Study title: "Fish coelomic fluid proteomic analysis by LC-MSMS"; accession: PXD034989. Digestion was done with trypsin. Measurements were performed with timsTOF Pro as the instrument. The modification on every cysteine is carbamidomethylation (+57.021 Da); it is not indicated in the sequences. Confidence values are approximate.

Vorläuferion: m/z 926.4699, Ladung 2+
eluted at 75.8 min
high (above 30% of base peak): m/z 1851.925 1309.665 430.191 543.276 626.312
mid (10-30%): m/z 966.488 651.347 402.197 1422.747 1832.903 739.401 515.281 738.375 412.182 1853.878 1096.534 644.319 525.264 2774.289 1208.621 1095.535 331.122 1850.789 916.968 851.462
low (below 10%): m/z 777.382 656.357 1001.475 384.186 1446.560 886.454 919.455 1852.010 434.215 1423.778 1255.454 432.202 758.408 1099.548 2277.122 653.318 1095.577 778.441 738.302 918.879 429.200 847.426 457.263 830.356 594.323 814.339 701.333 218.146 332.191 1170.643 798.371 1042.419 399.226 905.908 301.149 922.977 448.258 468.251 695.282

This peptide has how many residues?
It has 18 residues.

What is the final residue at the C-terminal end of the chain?
It is lysine (K).

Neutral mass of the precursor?
M = (m/z − 1.00728) × 2 = 1850.925 Da.

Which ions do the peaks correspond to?
y2 +AK = 218.15; y3 +N = 332.19; y5 +VY = 594.32; y6 +G = 651.35; y7 +S = 738.38; y8 +L = 851.46; y9 +D = 966.49; y10 +E = 1095.54; y11 +I = 1208.62; y12 +T = 1309.67; y13 +I = 1422.75; y16^2 +DGV = 847.43; b4 = 331.12; b5 +V = 430.19; b6 +I = 543.28; b7 +T = 644.32; b9 +IE = 886.45; b10 +D = 1001.48; b5-H2O = 412.18; b6-H2O = 525.26; b7-H2O = 626.31; b8-H2O = 739.40; b11-H2O = 1096.53; a5 = 402.20; a6 = 515.28; precursor = 1851.93; int ITIE = 457.26

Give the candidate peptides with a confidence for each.
1. TGDGVITIEDLSGVYNAK	very high, 99%

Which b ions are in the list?
b4, b5, b6, b7, b9 and b10.

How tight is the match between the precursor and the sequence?
The expected m/z is 926.4704, making the error -0.5 ppm.

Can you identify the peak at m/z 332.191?
m/z 332.191 is identified as y3, representing the last 3 residues (NAK), charge 1+.

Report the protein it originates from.
Calcyphosine-like b (A0A8C7NIZ8, Oncorhynchus mykiss), residues 153 to 170 (shared; other genes: 3).